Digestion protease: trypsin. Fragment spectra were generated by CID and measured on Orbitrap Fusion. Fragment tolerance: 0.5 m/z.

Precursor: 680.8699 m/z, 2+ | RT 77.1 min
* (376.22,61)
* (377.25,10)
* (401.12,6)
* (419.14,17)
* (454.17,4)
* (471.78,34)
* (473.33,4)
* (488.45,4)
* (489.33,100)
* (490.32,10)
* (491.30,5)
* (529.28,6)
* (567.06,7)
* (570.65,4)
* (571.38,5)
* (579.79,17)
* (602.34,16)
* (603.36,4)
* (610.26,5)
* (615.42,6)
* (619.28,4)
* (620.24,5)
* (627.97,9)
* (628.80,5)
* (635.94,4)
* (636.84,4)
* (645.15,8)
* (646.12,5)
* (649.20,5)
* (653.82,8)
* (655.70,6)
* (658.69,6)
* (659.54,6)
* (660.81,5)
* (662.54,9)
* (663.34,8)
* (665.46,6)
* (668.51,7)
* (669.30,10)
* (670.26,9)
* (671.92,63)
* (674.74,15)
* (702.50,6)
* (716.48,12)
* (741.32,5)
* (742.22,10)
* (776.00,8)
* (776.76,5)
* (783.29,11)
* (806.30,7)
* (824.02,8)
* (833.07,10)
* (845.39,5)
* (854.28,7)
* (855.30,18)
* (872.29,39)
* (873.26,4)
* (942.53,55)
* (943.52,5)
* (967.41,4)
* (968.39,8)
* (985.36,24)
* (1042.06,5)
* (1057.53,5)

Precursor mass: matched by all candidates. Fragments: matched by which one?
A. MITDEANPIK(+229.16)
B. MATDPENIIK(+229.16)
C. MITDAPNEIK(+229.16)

Candidate B. The number of matched b and y ions is 6 for A, 15 for B and 6 for C.

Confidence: 0.99
Fragment assignments:
376.22,y1
377.25,y1 isotope
401.12,b4-H2O
419.14,b4
471.78,y6++
489.33,y2
490.32,y2 isotope
529.28,y7++
579.79,y8++
602.34,y3
603.36,y3 isotope
645.15,b6
646.12,b6 isotope
671.92,precursor-H2O++
716.48,y4
741.32,b7-H2O
742.22,b7-NH3
845.39,y5
854.28,b8-H2O
855.30,b8-NH3
872.29,b8
873.26,b8 isotope
942.53,y6
943.52,y6 isotope
967.41,b9-H2O
968.39,b9-NH3
985.36,b9
1057.53,y7